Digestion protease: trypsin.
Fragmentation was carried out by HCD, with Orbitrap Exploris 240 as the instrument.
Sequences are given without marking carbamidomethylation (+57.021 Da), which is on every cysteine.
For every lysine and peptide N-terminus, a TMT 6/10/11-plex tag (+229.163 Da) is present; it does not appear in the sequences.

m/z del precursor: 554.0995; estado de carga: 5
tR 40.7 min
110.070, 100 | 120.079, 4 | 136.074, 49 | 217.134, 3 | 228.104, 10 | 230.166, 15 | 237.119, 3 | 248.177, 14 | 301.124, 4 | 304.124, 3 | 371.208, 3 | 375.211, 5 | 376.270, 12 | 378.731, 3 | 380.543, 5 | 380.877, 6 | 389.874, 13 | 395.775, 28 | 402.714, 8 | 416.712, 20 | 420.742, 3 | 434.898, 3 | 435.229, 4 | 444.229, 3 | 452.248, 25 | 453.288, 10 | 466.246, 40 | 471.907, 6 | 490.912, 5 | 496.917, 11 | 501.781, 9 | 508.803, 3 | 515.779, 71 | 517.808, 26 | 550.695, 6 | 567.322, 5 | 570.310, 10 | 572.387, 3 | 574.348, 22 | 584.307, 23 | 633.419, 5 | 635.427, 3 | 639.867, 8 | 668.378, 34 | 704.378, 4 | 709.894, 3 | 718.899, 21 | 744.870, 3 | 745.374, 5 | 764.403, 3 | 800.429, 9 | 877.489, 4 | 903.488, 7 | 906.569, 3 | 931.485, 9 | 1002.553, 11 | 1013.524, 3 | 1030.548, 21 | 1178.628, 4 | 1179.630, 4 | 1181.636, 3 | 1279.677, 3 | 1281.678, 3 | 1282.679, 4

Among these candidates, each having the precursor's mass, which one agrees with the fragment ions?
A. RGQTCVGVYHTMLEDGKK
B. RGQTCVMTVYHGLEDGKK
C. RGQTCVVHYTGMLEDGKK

C fits best. Series b and y, matched ions: 11 for A, 8 for B and 19 for C.

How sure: confident
Assigned peaks:
110.07  immonium H
136.07  immonium Y
230.17  cleaved tag
301.12  internal HY
376.27  y1
389.87  b8+++
395.78  y3++
416.71  b5++
444.23  b9+++
453.29  y4++
466.25  b6++
496.92  b11+++
508.80  y5-H2O++
515.78  b7++
517.81  y5++
550.70  precursor-NH3^5
574.35  y6++
584.31  b8++
639.87  y7++
668.38  y8++
709.89  y9-H2O++
718.90  y9++
744.87  b11++
745.37  b11++ iso1
800.43  y10++
903.49  a6
931.49  b6
1002.55  a7
1013.52  b7-NH3
1030.55  b7